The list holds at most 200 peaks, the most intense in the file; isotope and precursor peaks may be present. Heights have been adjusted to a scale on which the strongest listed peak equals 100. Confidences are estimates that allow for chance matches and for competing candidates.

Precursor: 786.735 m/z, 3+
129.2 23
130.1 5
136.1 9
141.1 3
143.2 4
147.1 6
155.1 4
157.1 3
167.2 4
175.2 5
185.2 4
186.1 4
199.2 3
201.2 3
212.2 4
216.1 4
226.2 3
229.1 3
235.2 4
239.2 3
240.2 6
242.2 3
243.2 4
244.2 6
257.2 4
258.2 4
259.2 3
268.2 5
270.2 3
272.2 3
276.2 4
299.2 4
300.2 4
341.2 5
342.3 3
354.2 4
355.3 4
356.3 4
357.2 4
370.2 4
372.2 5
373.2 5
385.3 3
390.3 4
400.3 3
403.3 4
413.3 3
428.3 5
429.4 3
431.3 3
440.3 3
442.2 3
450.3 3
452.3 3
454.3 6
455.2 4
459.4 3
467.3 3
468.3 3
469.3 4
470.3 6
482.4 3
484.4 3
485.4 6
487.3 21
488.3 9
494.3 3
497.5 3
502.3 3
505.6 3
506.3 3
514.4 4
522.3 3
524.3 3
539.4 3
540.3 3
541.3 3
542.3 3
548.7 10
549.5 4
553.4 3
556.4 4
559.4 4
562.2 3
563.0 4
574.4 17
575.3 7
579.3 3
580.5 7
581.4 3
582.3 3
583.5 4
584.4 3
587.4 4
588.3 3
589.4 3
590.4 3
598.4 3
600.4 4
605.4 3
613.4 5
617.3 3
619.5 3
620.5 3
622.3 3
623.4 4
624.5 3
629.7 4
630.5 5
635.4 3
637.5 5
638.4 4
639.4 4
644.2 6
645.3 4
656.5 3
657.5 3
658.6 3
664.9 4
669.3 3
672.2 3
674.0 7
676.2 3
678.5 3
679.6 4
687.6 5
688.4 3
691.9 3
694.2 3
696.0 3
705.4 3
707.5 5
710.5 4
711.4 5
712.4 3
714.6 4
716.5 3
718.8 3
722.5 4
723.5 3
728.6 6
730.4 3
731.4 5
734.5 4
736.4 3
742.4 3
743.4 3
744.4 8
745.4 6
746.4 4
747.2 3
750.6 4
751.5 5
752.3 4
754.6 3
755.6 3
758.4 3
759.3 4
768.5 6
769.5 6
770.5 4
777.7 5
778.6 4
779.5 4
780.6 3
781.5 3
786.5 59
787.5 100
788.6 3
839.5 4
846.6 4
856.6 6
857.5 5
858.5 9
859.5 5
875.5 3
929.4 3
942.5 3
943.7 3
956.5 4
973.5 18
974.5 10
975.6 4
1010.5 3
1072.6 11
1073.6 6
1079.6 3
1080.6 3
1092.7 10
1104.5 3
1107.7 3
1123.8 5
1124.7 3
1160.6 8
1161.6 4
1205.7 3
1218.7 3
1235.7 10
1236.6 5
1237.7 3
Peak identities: 147.1 y1, 276.2 y2, 390.3 y3, 487.3 y4, 574.4 y5, 744.4 y7, 858.5 y8, 973.5 y9, 1072.6 y10, 1235.7 y11, 257.2 b2, 485.4 b4, 613.4 b5, 856.6 b7, 1010.5 b9, 239.2 b2-H2O, 354.2 b3-H2O, 467.3 b4-H2O, 710.5 b6-H2O, 129.2 y1-H2O or b2(2+), 136.1 imm(Y), 488.3 y4 iso1, 575.3 y5 iso1, 857.5 b7 iso1, 859.5 y8 iso1, 974.5 y9 iso1, 1073.6 y10 iso1, 1236.6 y11 iso1
Candidate: KQDIKDQPGIYVDNGISPNEK
Confidence: 99%
Formula: C102H164N28O36
Calculated mass: 2357.1863 Da
Species: Exaiptasia diaphana
Order taken from the database: K1-Q2, D3-I4, D6-Q7, P8-G9, G15-I16

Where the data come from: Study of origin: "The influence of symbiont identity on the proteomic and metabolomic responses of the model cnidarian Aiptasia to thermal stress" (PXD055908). The material is from Exaiptasia diaphana. Protease: trypsin. Measured on Orbitrap Fusion Lumos (HCD). Low-resolution MS/MS; allow 0.5 m/z on fragment masses.